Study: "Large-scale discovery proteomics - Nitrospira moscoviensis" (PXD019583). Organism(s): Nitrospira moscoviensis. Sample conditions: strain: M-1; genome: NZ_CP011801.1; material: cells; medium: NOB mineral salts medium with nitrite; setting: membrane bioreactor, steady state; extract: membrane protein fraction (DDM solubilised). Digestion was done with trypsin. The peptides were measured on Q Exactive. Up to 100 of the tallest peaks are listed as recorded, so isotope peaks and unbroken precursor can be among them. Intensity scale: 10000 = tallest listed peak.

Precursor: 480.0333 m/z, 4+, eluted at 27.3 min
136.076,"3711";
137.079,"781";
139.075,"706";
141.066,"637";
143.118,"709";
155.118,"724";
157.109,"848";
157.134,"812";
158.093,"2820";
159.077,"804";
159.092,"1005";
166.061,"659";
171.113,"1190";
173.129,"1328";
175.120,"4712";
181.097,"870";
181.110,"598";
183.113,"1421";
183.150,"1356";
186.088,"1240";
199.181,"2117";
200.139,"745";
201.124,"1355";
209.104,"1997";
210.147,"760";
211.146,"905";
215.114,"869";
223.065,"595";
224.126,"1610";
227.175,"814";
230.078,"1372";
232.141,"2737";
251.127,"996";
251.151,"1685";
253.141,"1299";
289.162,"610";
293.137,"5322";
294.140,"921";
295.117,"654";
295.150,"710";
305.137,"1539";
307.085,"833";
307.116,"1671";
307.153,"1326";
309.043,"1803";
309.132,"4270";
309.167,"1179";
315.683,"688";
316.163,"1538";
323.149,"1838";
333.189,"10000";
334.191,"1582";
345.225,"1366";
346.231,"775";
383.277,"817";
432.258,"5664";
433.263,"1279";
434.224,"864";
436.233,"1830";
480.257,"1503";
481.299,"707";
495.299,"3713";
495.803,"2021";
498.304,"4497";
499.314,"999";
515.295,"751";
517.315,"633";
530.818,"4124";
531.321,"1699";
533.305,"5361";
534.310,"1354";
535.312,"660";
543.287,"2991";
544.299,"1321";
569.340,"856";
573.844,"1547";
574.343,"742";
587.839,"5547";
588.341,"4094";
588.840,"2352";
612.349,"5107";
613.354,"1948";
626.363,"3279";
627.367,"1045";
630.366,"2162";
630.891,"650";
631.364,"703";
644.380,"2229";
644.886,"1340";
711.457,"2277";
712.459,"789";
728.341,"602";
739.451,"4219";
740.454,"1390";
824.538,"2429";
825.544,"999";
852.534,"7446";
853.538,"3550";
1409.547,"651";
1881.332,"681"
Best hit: RLLDAGLLHANLPTVTGR, 0.99
Modified residues: none; Share of listed intensity explained: 70%
Identified fragments: 175.120: y1, 232.141: y2, 333.189: y3, 432.258: y4, 533.305: y5, 315.683: y6(2+), 383.277: b3, 498.304: b4, 569.340: b5, 626.363: b6, 739.451: b7, 852.534: b8, 495.299: b9(2+), 530.818: b10(2+), 587.839: b11(2+), 644.380: b12(2+), 157.109: y1-H2O, 158.093: y1-NH3, 215.114: y2-NH3, 316.163: y3-NH3, 515.295: y5-H2O, 612.349: y6-H2O, 711.457: a7, 824.538: a8, 141.066: int TG-H2O, 143.118: int GL-CO, 159.077: int TG, 171.113: int GL, 173.129: int TV-CO, 181.110: int HA-CO, 183.113: int TV-H2O, 183.150: int LP-CO, 186.088: int AN, 199.181: int LL-CO, 201.124: int TV, 209.104: int HA, 211.146: int LP, 227.175: int LL, 251.151: int LH, 323.149: int HAN, 436.233: int LHAN, 334.191: y3 iso1, 433.263: y4 iso1, 495.803: b9(2+) iso1, 531.321: b10(2+) iso1, 534.310: y5 iso1, 535.312: y5 iso2, 588.341: b11(2+) iso1, 588.840: b11(2+) iso2, 613.354: y6-H2O iso1, 627.367: b6 iso1, 644.886: b12(2+) iso1, 712.459: a7 iso1, 740.454: b7 iso1, 825.544: a8 iso1, 853.538: b8 iso1